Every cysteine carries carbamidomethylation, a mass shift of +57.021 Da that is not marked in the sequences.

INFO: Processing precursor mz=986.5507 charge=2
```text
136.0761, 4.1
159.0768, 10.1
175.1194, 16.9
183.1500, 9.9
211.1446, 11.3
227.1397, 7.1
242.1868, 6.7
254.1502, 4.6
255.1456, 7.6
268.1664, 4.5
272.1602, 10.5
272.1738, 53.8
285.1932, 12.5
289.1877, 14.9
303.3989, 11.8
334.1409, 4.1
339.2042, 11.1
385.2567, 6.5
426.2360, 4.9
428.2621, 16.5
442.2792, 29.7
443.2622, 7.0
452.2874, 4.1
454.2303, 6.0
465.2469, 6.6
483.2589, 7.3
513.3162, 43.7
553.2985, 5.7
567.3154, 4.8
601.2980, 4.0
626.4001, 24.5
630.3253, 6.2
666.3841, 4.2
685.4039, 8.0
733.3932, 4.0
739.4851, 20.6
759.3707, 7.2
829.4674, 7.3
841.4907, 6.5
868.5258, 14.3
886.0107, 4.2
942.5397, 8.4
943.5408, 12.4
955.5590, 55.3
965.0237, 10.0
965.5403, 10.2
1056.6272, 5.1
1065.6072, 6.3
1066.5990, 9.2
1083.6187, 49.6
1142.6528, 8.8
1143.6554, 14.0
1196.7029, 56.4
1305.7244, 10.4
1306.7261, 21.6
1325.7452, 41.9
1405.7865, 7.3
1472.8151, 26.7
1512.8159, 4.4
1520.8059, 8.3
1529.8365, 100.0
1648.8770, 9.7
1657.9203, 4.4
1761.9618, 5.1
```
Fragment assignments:
y1 +R 175.1194
y2 +P 272.1738
y3 +I 385.2567
y4 +G 442.2792
y5 +A 513.3162
y6 +I 626.4001
y7 +I 739.4851
y8 +E 868.5258
y9 +S 955.5590
y10 +Q 1083.6187
y11 +L 1196.7029
y12 +E 1325.7452
y13 +F 1472.8151
y14 +G 1529.8365
b2 +SA 159.0768
b3 +L 272.1602
b4 +K(+43.01) 443.2622
y2-17 255.1456
y10-18 1065.6072
y10-17 1066.5990
b3-18 254.1502
b4-17 426.2360
b5-17 483.2589
b6-17 630.3253
b7-17 759.3707
b14-18 1512.8159
internal-IP-28 183.1500
internal-IP 211.1446
internal-GIP 268.1664
internal-LK(+43.01) 285.1932
internal-GFE 334.1409
internal-AGIP 339.2042
Top candidate: SALK(+43.01)GFELQSEIIAGIPR - high
Modifications: carbamylation on K4 | Elemental formula: C88H146N24O27 | Theoretical neutral mass: 1971.0789 Da | Matched intensity: 72% | Cleavages seen: 16 of 17

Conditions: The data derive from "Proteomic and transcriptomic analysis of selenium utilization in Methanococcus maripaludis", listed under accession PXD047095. Organism(s): Methanococcus maripaludis. Sample details: strain: JJ (DSM 2067); genome: CP026606; material: cells; medium: McSe medium. The protease used was trypsin. MS instrument: Q Exactive | fragmentation: HCD.